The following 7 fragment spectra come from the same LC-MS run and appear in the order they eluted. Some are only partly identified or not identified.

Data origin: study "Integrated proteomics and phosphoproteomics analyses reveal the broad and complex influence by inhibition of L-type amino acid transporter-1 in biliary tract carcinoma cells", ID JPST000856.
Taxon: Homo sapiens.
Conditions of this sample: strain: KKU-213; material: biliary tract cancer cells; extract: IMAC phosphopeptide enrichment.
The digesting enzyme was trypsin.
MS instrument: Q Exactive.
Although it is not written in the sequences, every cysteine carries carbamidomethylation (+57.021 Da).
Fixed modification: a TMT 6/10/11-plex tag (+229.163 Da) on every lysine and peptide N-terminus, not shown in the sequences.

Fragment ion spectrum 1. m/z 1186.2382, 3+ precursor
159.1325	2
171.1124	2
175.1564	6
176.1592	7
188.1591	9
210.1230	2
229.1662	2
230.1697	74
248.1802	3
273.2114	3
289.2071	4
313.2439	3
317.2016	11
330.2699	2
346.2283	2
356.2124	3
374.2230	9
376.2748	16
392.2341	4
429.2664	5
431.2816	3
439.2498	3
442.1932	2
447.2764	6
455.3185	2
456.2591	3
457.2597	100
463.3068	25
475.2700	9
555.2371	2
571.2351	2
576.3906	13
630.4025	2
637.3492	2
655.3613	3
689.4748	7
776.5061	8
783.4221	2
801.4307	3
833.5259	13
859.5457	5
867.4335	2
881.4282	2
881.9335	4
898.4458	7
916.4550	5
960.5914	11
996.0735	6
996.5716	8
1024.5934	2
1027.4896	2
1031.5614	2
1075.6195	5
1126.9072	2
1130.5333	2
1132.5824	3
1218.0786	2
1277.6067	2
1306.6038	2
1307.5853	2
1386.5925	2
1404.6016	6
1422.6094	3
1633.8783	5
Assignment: SGTPTQDEMMDKPTSSS(ph)VDTM(ox)SLLSK [less likely, 25%]; or SGTPTQDEMMDKPTSS(ph)SVDTM(ox)SLLSK [less likely, 20%]; or SGTPTQDEMMDKPTS(ph)SSVDTM(ox)SLLSK [less likely, 20%]; or SGT(ph)PTQDEMMDKPTSSSVDTM(ox)SLLSK [less likely, 15%]
The doubt is over which residue is modified.
Taxon: Homo sapiens
Peak assignments, assuming the first:
159.1325	2	unknown
171.1124	2	unknown
175.1564	6	unknown
176.1592	7	unknown
188.1591	9	unknown
210.1230	2	unknown
229.1662	2	unknown
230.1697	74	tag ion
248.1802	3	unknown
273.2114	3	unknown
289.2071	4	a1
313.2439	3	unknown
317.2016	11	b1
330.2699	2	unknown
346.2283	2	a2
356.2124	3	b2-H2O
374.2230	9	b2
376.2748	16	y1
392.2341	4	unknown
429.2664	5	unknown
431.2816	3	unknown
439.2498	3	unknown
442.1932	2	int PTQD
447.2764	6	a3
455.3185	2	int KP
456.2591	3	unknown
457.2597	100	b3-H2O
463.3068	25	y2
475.2700	9	b3
555.2371	2	unknown
571.2351	2	int PTQDE
576.3906	13	y3
630.4025	2	unknown
637.3492	2	unknown
655.3613	3	b5-H2O
689.4748	7	y4
776.5061	8	y5
783.4221	2	b6-H2O
801.4307	3	b6
833.5259	13	unknown
859.5457	5	y6-CH4SO
867.4335	2	unknown
881.4282	2	b12-H2O²⁺
881.9335	4	b12-H2O²⁺ iso1
898.4458	7	b7-H2O
916.4550	5	b7
960.5914	11	y7-CH4SO
996.0735	6	unknown
996.5716	8	unknown
1024.5934	2	y7
1027.4896	2	b8-H2O
1031.5614	2	unknown
1075.6195	5	y8-CH4SO
1126.9072	2	unknown
1130.5333	2	unknown
1132.5824	3	unknown
1218.0786	2	b19-H3PO4²⁺
1277.6067	2	unknown
1306.6038	2	unknown
1307.5853	2	b10
1386.5925	2	unknown
1404.6016	6	b11-H2O
1422.6094	3	b11
1633.8783	5	unknown

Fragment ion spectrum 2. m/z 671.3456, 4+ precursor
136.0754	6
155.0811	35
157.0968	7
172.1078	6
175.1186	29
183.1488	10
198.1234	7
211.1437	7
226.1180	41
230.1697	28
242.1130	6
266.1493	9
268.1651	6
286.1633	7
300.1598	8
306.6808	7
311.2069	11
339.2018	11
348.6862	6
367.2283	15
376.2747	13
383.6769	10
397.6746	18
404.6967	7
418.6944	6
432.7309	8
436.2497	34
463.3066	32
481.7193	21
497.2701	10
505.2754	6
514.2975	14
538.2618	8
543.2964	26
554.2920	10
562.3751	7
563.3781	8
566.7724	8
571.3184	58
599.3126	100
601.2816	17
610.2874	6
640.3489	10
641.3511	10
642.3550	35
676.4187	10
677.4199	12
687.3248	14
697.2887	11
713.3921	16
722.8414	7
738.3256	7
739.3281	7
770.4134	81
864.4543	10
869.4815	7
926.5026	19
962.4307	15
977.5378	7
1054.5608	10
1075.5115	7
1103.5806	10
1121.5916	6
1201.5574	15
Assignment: HS(ph)YPPALGSPGALAGAGVGAAGPLER [almost certain, 99%]
Precursor mass error: +0.1 ppm; Taxon: Homo sapiens; Order not shown by the fragments: S2-Y3, P5-A6, P10-G11, L13-A14, G15-A16, P23-E25
Peak assignments:
136.0754	6	imm Y
155.0811	35	int PG
157.0968	7	int GV
172.1078	6	unknown
175.1186	29	y1
183.1488	10	int PL-CO
198.1234	7	unknown
211.1437	7	int PL
226.1180	41	int PGA
230.1697	28	tag ion
242.1130	6	int GSP
266.1493	9	int PPA
268.1651	6	int GPL
286.1633	7	y5²⁺
300.1598	8	b3-H3PO4²⁺
306.6808	7	unknown
311.2069	11	unknown
339.2018	11	int PALG
348.6862	6	b4-H3PO4²⁺
367.2283	15	b1
376.2747	13	unknown
383.6769	10	unknown
397.6746	18	b4²⁺
404.6967	7	unknown
418.6944	6	unknown
432.7309	8	b6-H3PO4²⁺
436.2497	34	b2-H3PO4
463.3066	32	unknown
481.7193	21	b6²⁺
497.2701	10	y4-NH3
505.2754	6	unknown
514.2975	14	y4
538.2618	8	b7²⁺
543.2964	26	unknown
554.2920	10	y5-NH3
562.3751	7	unknown
563.3781	8	unknown
566.7724	8	b8²⁺
571.3184	58	y5
599.3126	100	b3-H3PO4
601.2816	17	b9-H2O²⁺
610.2874	6	b9²⁺
640.3489	10	unknown
641.3511	10	unknown
642.3550	35	y6
676.4187	10	unknown
677.4199	12	unknown
687.3248	14	b11²⁺
697.2887	11	b3
713.3921	16	y7
722.8414	7	b12²⁺
738.3256	7	unknown
739.3281	7	unknown
770.4134	81	y8
864.4543	10	b6-H3PO4
869.4815	7	y9
926.5026	19	y10
962.4307	15	b6
977.5378	7	b7-H3PO4
1054.5608	10	y12
1075.5115	7	b7
1103.5806	10	unknown
1121.5916	6	b9-H3PO4
1201.5574	15	b9-H2O

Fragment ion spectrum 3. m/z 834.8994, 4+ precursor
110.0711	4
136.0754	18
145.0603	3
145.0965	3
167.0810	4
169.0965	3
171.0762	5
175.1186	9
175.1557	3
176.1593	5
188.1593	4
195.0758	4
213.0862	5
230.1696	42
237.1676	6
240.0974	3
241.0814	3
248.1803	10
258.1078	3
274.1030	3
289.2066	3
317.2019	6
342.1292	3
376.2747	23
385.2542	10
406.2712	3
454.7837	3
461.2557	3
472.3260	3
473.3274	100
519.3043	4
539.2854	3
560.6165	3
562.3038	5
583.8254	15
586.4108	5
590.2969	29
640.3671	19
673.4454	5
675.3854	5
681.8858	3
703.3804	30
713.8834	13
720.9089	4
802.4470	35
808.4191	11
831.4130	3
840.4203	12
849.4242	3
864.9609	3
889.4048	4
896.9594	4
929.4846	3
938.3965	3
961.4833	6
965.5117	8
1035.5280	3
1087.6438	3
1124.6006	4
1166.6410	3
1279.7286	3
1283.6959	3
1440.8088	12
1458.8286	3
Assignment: SFSKEELM(ox)S(ph)S(ph)DLEETAGSTSIPK [less likely, 35%]; or SFSKEELM(ox)SS(ph)DLEETAGS(ph)TSIPK [less likely, 10%]; or SFSKEELM(ox)S(ph)SDLEETAGS(ph)TSIPK [less likely, 10%]; or SFSKEELM(ox)SS(ph)DLEET(ph)AGSTSIPK [less likely, 10%]
The doubt is over which residue is modified.
Peak assignments, assuming the first:
110.0711	4	unknown
136.0754	18	unknown
145.0603	3	unknown
145.0965	3	unknown
167.0810	4	unknown
169.0965	3	unknown
171.0762	5	unknown
175.1186	9	unknown
175.1557	3	unknown
176.1593	5	unknown
188.1593	4	unknown
195.0758	4	unknown
213.0862	5	unknown
230.1696	42	tag ion
237.1676	6	y2²⁺
240.0974	3	unknown
241.0814	3	unknown
248.1803	10	unknown
258.1078	3	unknown
274.1030	3	unknown
289.2066	3	a1
317.2019	6	b1
342.1292	3	unknown
376.2747	23	y1
385.2542	10	unknown
406.2712	3	unknown
454.7837	3	b4²⁺
461.2557	3	unknown
472.3260	3	unknown
473.3274	100	y2
519.3043	4	b5²⁺
539.2854	3	unknown
560.6165	3	unknown
562.3038	5	unknown
583.8254	15	b6²⁺
586.4108	5	y3
590.2969	29	unknown
640.3671	19	b7²⁺
673.4454	5	y4
675.3854	5	unknown
681.8858	3	unknown
703.3804	30	int SKEE
713.8834	13	b8²⁺
720.9089	4	unknown
802.4470	35	unknown
808.4191	11	unknown
831.4130	3	unknown
840.4203	12	unknown
849.4242	3	unknown
864.9609	3	unknown
889.4048	4	b11-H3PO4²⁺
896.9594	4	unknown
929.4846	3	unknown
938.3965	3	b11²⁺
961.4833	6	unknown
965.5117	8	unknown
1035.5280	3	unknown
1087.6438	3	unknown
1124.6006	4	unknown
1166.6410	3	b6
1279.7286	3	b7
1283.6959	3	unknown
1440.8088	12	unknown
1458.8286	3	unknown

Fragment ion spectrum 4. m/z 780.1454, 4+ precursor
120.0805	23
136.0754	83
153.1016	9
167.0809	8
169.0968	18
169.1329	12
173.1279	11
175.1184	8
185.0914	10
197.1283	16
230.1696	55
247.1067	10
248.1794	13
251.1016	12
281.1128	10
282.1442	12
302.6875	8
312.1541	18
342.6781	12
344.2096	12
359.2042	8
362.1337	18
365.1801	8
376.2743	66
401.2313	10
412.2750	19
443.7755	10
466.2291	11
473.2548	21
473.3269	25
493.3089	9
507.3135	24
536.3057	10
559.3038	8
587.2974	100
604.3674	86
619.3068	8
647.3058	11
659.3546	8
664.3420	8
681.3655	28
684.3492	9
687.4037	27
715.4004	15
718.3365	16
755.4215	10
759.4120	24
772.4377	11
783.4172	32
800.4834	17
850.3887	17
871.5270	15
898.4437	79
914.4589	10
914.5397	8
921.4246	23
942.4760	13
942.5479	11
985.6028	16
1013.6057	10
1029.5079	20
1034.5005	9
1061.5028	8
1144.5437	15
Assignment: NENPVDYTVQIPPSTTYAIT(ph)PMK [almost certain, 99%]
Precursor mass error: -0.7 ppm; Taxon: Homo sapiens; Order not shown by the fragments: T8-T20
Peak assignments:
120.0805	23	unknown
136.0754	83	imm Y
153.1016	9	unknown
167.0809	8	int PS-H2O
169.0968	18	unknown
169.1329	12	int PV-CO
173.1279	11	unknown
175.1184	8	unknown
185.0914	10	int PS
197.1283	16	int PV
230.1696	55	tag ion
247.1067	10	unknown
248.1794	13	unknown
251.1016	12	unknown
281.1128	10	unknown
282.1442	12	int PPS
302.6875	8	y3²⁺
312.1541	18	int PVD
342.6781	12	unknown
344.2096	12	b1
359.2042	8	unknown
362.1337	18	unknown
365.1801	8	unknown
376.2743	66	y1
401.2313	10	unknown
412.2750	19	unknown
443.7755	10	unknown
466.2291	11	unknown
473.2548	21	b2
473.3269	25	unknown
493.3089	9	unknown
507.3135	24	y2
536.3057	10	unknown
559.3038	8	a3
587.2974	100	b3
604.3674	86	y3
619.3068	8	unknown
647.3058	11	int PPSTTY
659.3546	8	unknown
664.3420	8	unknown
681.3655	28	unknown
684.3492	9	b4
687.4037	27	y4-H3PO4
715.4004	15	unknown
718.3365	16	unknown
755.4215	10	a5
759.4120	24	y12-H3PO4²⁺
772.4377	11	unknown
783.4172	32	b5
800.4834	17	y5-H3PO4
850.3887	17	unknown
871.5270	15	y6-H3PO4
898.4437	79	b6
914.4589	10	unknown
914.5397	8	unknown
921.4246	23	unknown
942.4760	13	unknown
942.5479	11	unknown
985.6028	16	unknown
1013.6057	10	unknown
1029.5079	20	unknown
1034.5005	9	unknown
1061.5028	8	b7
1144.5437	15	b8-H2O

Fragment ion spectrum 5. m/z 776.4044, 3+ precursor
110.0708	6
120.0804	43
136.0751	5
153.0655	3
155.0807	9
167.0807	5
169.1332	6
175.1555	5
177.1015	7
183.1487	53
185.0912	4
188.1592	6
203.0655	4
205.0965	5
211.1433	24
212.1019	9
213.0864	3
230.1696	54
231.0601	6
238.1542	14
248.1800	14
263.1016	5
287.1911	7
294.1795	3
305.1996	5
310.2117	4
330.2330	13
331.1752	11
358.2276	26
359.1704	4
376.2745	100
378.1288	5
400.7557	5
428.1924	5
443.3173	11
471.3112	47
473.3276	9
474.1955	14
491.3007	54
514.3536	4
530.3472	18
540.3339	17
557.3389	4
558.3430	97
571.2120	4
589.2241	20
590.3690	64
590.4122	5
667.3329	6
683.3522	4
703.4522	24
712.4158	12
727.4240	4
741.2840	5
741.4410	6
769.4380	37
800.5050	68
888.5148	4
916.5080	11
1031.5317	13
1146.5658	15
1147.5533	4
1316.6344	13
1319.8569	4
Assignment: GALSPGGFDDS(ph)TLPLVDK [about even, 60%]; or GALSPGGFDDST(ph)LPLVDK [about even, 40%]
The doubt is over which residue is modified.
Taxon: Homo sapiens
Peak assignments, assuming the first:
110.0708	6	unknown
120.0804	43	imm F
136.0751	5	unknown
153.0655	3	unknown
155.0807	9	int PG
167.0807	5	int SP-H2O
169.1332	6	unknown
175.1555	5	unknown
177.1015	7	int GF-CO
183.1487	53	int LP-CO
185.0912	4	int SP
188.1592	6	unknown
203.0655	4	int DD-CO
205.0965	5	int GF
211.1433	24	int LP
212.1019	9	int PGG
213.0864	3	unknown
230.1696	54	tag ion
231.0601	6	int DD
238.1542	14	unknown
248.1800	14	unknown
263.1016	5	int FD
287.1911	7	b1
294.1795	3	unknown
305.1996	5	unknown
310.2117	4	int PLV
330.2330	13	a2
331.1752	11	unknown
358.2276	26	b2
359.1704	4	int PGGF
376.2745	100	y1
378.1288	5	int FDD
400.7557	5	y5²⁺
428.1924	5	unknown
443.3173	11	a3
471.3112	47	b3
473.3276	9	unknown
474.1955	14	int PGGFD
491.3007	54	y2
514.3536	4	unknown
530.3472	18	a4
540.3339	17	b4-H2O
557.3389	4	unknown
558.3430	97	b4
571.2120	4	unknown
589.2241	20	int PGGFDD
590.3690	64	y3
590.4122	5	unknown
667.3329	6	unknown
683.3522	4	unknown
703.4522	24	y4
712.4158	12	b6
727.4240	4	unknown
741.2840	5	unknown
741.4410	6	a7
769.4380	37	b7
800.5050	68	y5
888.5148	4	a8
916.5080	11	b8
1031.5317	13	b9
1146.5658	15	b10
1147.5533	4	unknown
1316.6344	13	b12-H3PO4
1319.8569	4	unknown

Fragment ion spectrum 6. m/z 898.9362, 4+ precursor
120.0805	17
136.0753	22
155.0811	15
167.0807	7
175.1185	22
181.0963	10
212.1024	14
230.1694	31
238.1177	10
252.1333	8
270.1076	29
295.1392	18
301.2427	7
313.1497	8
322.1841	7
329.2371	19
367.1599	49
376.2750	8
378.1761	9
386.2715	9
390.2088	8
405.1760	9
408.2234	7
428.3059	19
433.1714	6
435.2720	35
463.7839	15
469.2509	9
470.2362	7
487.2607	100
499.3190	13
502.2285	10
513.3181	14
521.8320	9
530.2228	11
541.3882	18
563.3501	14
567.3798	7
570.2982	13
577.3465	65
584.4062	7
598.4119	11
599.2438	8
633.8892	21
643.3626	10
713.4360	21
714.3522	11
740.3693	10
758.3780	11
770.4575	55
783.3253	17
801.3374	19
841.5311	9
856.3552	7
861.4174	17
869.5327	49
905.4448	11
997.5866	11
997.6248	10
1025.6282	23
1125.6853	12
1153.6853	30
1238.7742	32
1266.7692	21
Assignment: RVVLGDGVQLPPGDYSTT(ph)PGGTLFSTT(ph)PGGTR [less likely, 30%]; or RVVLGDGVQLPPGDY(ph)STTPGGTLFSTT(ph)PGGTR [less likely, 15%]; or RVVLGDGVQLPPGDYS(ph)TTPGGTLFSTT(ph)PGGTR [less likely, 15%]; or RVVLGDGVQLPPGDYSTTPGGT(ph)LFSTT(ph)PGGTR [less likely, 10%]
The doubt is over which residue is modified.
Peak assignments, assuming the first:
120.0805	17	imm F
136.0753	22	imm Y
155.0811	15	int PG
167.0807	7	unknown
175.1185	22	y1
181.0963	10	unknown
212.1024	14	int PGG
230.1694	31	tag ion
238.1177	10	unknown
252.1333	8	int PPG
270.1076	29	int PGD
295.1392	18	unknown
301.2427	7	unknown
313.1497	8	int PGGT
322.1841	7	unknown
329.2371	19	unknown
367.1599	49	int PPGD
376.2750	8	unknown
378.1761	9	unknown
386.2715	9	b1
390.2088	8	y4
405.1760	9	unknown
408.2234	7	unknown
428.3059	19	unknown
433.1714	6	int PGDY
435.2720	35	b6²⁺
463.7839	15	b7²⁺
469.2509	9	y5-H2O
470.2362	7	y5-NH3
487.2607	100	y5
499.3190	13	unknown
502.2285	10	unknown
513.3181	14	b8²⁺
521.8320	9	unknown
530.2228	11	int PPGDY
541.3882	18	unknown
563.3501	14	unknown
567.3798	7	b3-NH3
570.2982	13	y6-H3PO4
577.3465	65	b9²⁺
584.4062	7	b3
598.4119	11	unknown
599.2438	8	unknown
633.8892	21	b10²⁺
643.3626	10	unknown
713.4360	21	unknown
714.3522	11	unknown
740.3693	10	unknown
758.3780	11	y8-H3PO4
770.4575	55	unknown
783.3253	17	unknown
801.3374	19	unknown
841.5311	9	unknown
856.3552	7	y8
861.4174	17	unknown
869.5327	49	b6
905.4448	11	y9-H3PO4
997.5866	11	unknown
997.6248	10	unknown
1025.6282	23	b8
1125.6853	12	a9
1153.6853	30	b9
1238.7742	32	a10
1266.7692	21	b10

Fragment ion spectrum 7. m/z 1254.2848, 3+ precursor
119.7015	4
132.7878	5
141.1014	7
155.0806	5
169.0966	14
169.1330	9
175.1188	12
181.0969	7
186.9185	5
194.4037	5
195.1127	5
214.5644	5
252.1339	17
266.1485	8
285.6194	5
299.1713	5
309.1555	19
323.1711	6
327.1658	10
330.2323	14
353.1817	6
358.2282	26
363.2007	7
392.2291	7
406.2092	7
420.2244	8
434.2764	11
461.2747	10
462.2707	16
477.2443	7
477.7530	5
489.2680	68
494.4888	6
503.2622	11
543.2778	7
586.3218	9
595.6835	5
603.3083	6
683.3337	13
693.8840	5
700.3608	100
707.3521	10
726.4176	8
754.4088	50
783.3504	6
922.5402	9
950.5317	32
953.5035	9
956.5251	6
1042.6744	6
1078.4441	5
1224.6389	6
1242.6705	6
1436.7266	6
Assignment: GAMPPAPVPAGTPAPPGPATMMPDGTLGLT(ph)PPTTER [more likely than not, 65%]; or GAMPPAPVPAGT(ph)PAPPGPATMMPDGTLGLTPPTTER [less likely, 20%]
The doubt is over which residue is modified.
Taxon: Homo sapiens
Peak assignments, assuming the first:
119.7015	4	unknown
132.7878	5	unknown
141.1014	7	int PA-CO
155.0806	5	int PG
169.0966	14	int PA
169.1330	9	unknown
175.1188	12	y1
181.0969	7	unknown
186.9185	5	unknown
194.4037	5	unknown
195.1127	5	int PP
214.5644	5	unknown
252.1339	17	int PPG
266.1485	8	int PPA
285.6194	5	unknown
299.1713	5	unknown
309.1555	19	unknown
323.1711	6	int APPG
327.1658	10	int PAGT
330.2323	14	a2
353.1817	6	unknown
358.2282	26	b2
363.2007	7	int PPAP
392.2291	7	unknown
406.2092	7	unknown
420.2244	8	int PAPPG
434.2764	11	unknown
461.2747	10	a3
462.2707	16	int PPAPV
477.2443	7	unknown
477.7530	5	unknown
489.2680	68	b3
494.4888	6	unknown
503.2622	11	unknown
543.2778	7	unknown
586.3218	9	b4
595.6835	5	unknown
603.3083	6	y5
683.3337	13	y6-NH3
693.8840	5	unknown
700.3608	100	y6
707.3521	10	unknown
726.4176	8	a6
754.4088	50	b6
783.3504	6	unknown
922.5402	9	a8
950.5317	32	b8
953.5035	9	y9-H3PO4
956.5251	6	unknown
1042.6744	6	unknown
1078.4441	5	unknown
1224.6389	6	unknown
1242.6705	6	unknown
1436.7266	6	y14-H3PO4